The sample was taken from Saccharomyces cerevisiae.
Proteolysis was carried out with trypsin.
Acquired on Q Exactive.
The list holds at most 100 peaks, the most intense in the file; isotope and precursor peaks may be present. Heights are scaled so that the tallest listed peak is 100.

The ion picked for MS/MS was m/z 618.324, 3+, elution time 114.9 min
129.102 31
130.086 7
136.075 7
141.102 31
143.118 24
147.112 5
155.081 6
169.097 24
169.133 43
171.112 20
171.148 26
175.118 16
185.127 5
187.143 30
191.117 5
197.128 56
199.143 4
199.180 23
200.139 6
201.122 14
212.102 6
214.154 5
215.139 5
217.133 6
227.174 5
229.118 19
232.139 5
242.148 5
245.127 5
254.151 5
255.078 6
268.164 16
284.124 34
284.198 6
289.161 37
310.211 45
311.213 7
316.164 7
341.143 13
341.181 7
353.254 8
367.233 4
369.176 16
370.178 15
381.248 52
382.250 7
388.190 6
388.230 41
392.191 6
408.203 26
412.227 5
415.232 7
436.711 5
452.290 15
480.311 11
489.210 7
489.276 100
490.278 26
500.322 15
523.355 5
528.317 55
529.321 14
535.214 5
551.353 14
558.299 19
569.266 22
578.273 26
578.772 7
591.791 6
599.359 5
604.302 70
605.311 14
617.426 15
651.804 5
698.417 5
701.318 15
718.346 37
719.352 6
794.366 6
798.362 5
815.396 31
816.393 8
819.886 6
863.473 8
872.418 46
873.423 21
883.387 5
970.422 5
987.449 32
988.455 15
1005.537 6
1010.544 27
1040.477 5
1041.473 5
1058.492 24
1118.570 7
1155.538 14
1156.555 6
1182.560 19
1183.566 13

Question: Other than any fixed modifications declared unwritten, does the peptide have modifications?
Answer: Yes. What should be reported: deamidation on N14.

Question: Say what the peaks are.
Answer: 175.118 [y1 +R]; 232.139 [y2 +G]; 289.161 [y3 +G]; 388.230 [y4 +V]; 489.276 [y5 +T]; 604.302 [y6 +N[+0.9840]]; 718.346 [y7 +N]; 815.396 [y8 +P]; 408.203 [y8^2]; 872.418 [y9 +G]; 436.711 [y9^2]; 987.449 [y10 +D]; 1058.492 [y11 +A]; 1155.538 [y12 +P]; 578.273 [y12^2]; 651.804 [y13^2 +F]; 171.112 [b2 +VA]; 268.164 [b3 +P]; 367.233 [b4 +V]; 480.311 [b5 +L]; 551.353 [b6 +A]; 698.417 [b7 +F]; 701.318 [y7-17]; 798.362 [y8-17]; 970.422 [y10-17]; 1040.477 [y11-18]; 569.266 [y12-18^2]; 143.118 [a2]; 523.355 [a6]; 141.102 [int(AP-28)]; 155.081 [int(GP)]; 169.097 [int(AP)]; 169.133 [int(PV-28)]; 185.127 [int(LA)]; 197.128 [int(PV)]; 201.122 [int(TV)]; 212.102 [int(PN)]; 217.133 [int(FP-28)]; 245.127 [int(FP)]; 284.124 [int(PAD)]; 284.198 [int(VLA)]; 310.211 [int(PVL)]; 316.164 [int(AFP)]; 341.143 [int(PADG)]; 381.248 [int(APVL)]; 528.317 [int(PVLAF)]; 311.213 [int(PVL) iso1]; 382.250 [int(APVL) iso1]; 490.278 [y5 iso1]; 529.321 [int(PVLAF) iso1]; 578.772 [y12^2 iso1]; 605.311 [y6 iso1]; 719.352 [y7 iso1]; 816.393 [y8 iso1]; 873.423 [y9 iso1]; 988.455 [y10 iso1]; 1041.473 [y11-18 iso1]

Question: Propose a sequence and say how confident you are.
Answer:
1. VAPVLAFPADGPNN[+0.9840]TVGGR - 0.98